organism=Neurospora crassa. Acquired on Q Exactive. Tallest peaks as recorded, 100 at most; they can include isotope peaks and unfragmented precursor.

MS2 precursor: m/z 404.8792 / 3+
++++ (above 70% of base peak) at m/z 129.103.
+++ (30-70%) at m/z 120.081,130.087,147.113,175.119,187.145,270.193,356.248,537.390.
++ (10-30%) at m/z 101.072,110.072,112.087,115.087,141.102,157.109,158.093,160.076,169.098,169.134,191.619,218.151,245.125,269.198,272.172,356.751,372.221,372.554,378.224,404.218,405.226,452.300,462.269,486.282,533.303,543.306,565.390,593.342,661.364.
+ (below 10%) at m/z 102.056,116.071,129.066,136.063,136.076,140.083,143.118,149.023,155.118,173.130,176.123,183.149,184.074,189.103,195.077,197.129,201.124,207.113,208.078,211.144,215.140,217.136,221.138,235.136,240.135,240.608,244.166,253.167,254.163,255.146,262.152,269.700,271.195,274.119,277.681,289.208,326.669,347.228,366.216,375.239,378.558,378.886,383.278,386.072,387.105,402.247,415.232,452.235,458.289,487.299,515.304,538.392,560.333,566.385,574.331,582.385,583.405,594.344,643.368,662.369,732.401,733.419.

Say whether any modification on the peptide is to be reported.
Yes. Reportable: phosphorylation on S3.

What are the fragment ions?
- 175.119: y1
- 372.221: prec-H3PO4+++
- 462.269: y4
- 158.093: y1-NH3
- 157.109: b2++
- 112.087: R-NH3 immonium
- 533.303: y5
- 191.619: b3-H3PO4++
- 372.554: prec-H3PO4+++ isotope
- 245.125: y2-NH3
- 235.136: b4-H3PO4++
- 262.152: y2
- 375.239: y3
- 733.419: y7
- 176.123: y1 isotope
- 240.608: b3++

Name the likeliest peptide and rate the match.
RRS[+79.9663]SLASLSR
Certainty: 90%
Runners-up: RRSS[+79.9663]LASLSR 10%

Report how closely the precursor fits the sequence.
We calculate m/z 404.8785, so the error is +1.8 ppm.

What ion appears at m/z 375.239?
mz=375.239; ion=y3; description=the last 3 residues (LSR), charge 1+

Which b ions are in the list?
b2 and b3.